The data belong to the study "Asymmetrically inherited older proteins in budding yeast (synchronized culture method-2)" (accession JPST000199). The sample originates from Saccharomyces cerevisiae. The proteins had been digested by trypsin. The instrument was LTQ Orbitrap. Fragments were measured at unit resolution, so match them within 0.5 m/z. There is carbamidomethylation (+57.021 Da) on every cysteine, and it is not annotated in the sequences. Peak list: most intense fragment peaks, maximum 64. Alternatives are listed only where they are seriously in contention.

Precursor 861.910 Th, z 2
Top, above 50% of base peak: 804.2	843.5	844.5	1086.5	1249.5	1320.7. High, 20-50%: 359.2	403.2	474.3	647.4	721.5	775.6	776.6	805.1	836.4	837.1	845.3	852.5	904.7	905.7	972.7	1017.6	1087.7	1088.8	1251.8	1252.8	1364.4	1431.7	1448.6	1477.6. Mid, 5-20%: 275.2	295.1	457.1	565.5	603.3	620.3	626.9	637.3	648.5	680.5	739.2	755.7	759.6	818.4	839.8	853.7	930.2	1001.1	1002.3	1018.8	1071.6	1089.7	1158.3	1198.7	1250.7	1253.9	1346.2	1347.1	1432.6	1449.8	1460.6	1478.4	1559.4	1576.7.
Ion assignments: b2 (275.2), b3 (403.2), b4-NH3 (457.1), b4 (474.3), y5 (565.5), b5-NH3 (620.3), b5 (637.3), y6 (680.5), y7 (843.5), prec-H2O++ (852.5), y8 (972.7), y9 (1086.5), b9 (1158.3), y10 (1249.5), y11 (1320.7), y12-NH3 (1431.7), y12-NH3 iso1 (1432.6), y12 (1448.6)
Top hit: NCQAYNEYDSLIVK(+6)
Certainty: almost certain
Other candidates: none
Modifications: a heavy SILAC label on K14
Elemental formula: C68[13C]6H113N19O26S
Calculated monoisotopic mass: 1721.8026 Da
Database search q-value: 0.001
Precursor neutral mass: 1721.805 Da